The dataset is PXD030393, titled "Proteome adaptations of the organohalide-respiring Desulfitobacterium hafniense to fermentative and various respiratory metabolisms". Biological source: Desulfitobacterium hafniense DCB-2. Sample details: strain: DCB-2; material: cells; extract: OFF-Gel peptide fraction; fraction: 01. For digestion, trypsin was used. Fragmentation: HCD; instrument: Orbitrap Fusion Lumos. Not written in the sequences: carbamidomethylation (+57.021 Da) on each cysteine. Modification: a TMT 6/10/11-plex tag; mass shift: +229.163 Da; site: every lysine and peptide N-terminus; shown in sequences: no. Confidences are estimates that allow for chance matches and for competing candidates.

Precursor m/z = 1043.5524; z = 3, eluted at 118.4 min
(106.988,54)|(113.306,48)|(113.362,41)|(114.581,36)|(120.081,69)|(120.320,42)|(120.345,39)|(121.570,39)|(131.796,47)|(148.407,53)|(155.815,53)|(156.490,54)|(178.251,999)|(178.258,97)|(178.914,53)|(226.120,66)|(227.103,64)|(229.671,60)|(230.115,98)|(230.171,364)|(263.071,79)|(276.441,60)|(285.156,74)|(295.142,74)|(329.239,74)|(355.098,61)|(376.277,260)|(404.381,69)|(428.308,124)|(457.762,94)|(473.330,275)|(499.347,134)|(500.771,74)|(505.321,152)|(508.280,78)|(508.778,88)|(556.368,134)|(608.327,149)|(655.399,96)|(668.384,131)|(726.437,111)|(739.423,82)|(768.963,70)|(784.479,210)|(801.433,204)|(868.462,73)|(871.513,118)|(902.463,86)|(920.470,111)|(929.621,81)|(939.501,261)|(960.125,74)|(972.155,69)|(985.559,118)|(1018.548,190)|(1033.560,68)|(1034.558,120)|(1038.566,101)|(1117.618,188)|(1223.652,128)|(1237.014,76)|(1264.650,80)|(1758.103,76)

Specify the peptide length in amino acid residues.
A total of 25 residues.

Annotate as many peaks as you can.
376.277: y1 +K, 505.321: y2 +E, 668.384: y3 +Y, 739.423: y4 +A, 868.462: y5 +E, 939.501: y6 +A, 1038.566: y7 +V, 1223.652: y9 +GQ, 329.239: b1 +V, 428.308: b2 +V, 499.347: b3 +A, 556.368: b4 +G, 784.479: b6 +LD, 871.513: b7 +S, 1018.548: b8 +M[Oxidation], 1117.618: b9 +V, 1264.650: b10 +M[Oxidation], 285.156: int. GQV, 230.171: whole tag

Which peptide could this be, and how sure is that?
VVAGLDSM[Oxidation]VM[Oxidation]GETQILGQVAEAYEK
Confidence: confident, 99%

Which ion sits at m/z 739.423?
m/z 739.423 is identified as y4, representing the last 4 residues (AYEK), charge 1+.